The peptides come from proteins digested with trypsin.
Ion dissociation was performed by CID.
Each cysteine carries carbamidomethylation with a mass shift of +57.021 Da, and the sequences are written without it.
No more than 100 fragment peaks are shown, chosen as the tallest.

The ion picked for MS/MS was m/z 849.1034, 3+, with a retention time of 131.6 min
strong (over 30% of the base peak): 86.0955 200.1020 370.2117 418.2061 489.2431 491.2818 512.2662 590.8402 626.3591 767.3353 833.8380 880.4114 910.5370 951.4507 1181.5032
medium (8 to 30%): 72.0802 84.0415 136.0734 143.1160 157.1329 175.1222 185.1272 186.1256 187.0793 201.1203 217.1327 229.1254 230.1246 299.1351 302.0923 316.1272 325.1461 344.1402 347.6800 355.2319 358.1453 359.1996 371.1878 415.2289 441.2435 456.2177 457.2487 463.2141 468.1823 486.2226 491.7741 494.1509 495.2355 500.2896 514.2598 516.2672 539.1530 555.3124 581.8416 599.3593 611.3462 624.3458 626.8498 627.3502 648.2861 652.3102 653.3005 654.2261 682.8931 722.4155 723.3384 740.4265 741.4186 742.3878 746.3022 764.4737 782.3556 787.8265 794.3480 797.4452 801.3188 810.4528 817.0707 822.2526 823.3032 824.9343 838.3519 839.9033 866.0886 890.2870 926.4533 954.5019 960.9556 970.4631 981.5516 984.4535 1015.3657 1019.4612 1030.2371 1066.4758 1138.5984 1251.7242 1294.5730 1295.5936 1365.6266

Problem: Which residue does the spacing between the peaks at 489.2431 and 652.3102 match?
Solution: The interval measures 163.0671 and matches tyrosine (Y), residue mass 163.0633.

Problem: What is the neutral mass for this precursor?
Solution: 2544.288 Da, which is the difference m/z − 1.00728 multiplied by 3.

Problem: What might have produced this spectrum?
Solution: IGIASQAVGLAQAALDDAIDYANER
Estimated confidence: very strong, 99%
Other candidates: none found

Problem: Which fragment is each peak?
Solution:
* 175.1222 = y1
* 418.2061 = y3
* 489.2431 = y4
* 652.3102 = y5
* 767.3353 = y6
* 880.4114 = y7
* 951.4507 = y8
* 1066.4758 = y9
* 1181.5032 = y10
* 1294.5730 = y11
* 1365.6266 = y12
* 355.2319 = b4
* 740.4265 = b8
* 797.4452 = b9
* 910.5370 = b10
* 1251.7242 = b14
* 624.3458 = b7-NH3
* 722.4155 = b8-H2O
* 143.1160 = a2
* 72.0802 = imm(V)
* 86.0955 = imm(L/I)
* 136.0734 = imm(Y)

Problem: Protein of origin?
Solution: Acyl-CoA dehydrogenase (caiA, I3R844), residues 246 to 270.

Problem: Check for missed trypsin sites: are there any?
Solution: None present.